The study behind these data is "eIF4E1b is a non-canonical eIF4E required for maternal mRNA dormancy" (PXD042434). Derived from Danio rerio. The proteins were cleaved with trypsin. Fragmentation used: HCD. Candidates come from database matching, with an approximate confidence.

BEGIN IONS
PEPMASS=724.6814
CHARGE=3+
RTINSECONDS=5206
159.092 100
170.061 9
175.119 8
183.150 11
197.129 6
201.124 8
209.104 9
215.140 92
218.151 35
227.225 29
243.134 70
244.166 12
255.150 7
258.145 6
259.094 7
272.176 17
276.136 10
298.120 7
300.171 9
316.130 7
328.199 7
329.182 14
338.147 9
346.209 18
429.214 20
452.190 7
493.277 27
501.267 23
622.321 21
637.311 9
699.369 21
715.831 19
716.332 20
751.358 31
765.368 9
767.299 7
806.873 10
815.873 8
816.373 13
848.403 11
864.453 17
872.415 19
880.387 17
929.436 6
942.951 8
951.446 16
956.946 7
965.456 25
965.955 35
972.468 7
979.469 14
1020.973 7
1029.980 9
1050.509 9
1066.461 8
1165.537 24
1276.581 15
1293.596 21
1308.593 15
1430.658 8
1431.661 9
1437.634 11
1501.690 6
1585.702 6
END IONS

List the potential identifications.
1) IEWLEAHQDADLEEFQAK, probability 99%

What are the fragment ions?
159.092: Imm-W | 215.140: a2+ | 243.134: b2+ | 218.151: y2+ | 965.955: y16++ M+1 | 751.358: y6+ | 493.277: y4+ | 965.456: y16++ | 1165.537: y10+ | 1293.596: y11+ | 622.321: y5+ | 716.332: y12++ M+1 | 429.214: b3+ | 715.831: y12++ | 872.415: y15++ | 346.209: y3+ | 272.176: internal-WL-CO | 864.453: y7+ | 1308.593: b11+ | 1276.581: y11-NH3+ | 329.182: y3-NH3+ | 979.469: y8+ | 816.373: y14++ M+1 | 276.136: internal-FQ | 806.873: y14-H2O++ | 209.104: internal-AH | 300.171: internal-WL | 1029.980: y17++ | 1431.661: y12+ M+1 | 338.147: internal-EAH | 1050.509: y9+ | 201.124: y2-NH3+ | 815.873: y14++ | 1430.658: y12+ | 316.130: internal-EW | 956.946: y16-NH3++ | 298.120: internal-EW-H2O | 328.199: y3-H2O+ | 1020.973: y17-H2O++ | 452.190: internal-AHQD | 259.094: internal-EE | 1501.690: y13+

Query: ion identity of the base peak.
The peak at m/z 159.092 belongs to Imm-W, i.e. the immonium ion of tryptophan.

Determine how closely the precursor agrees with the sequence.
From the calculated m/z, 724.6796, an error of +2.4 ppm follows.

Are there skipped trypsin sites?
Zero.

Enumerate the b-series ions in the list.
b2, b3 and b11.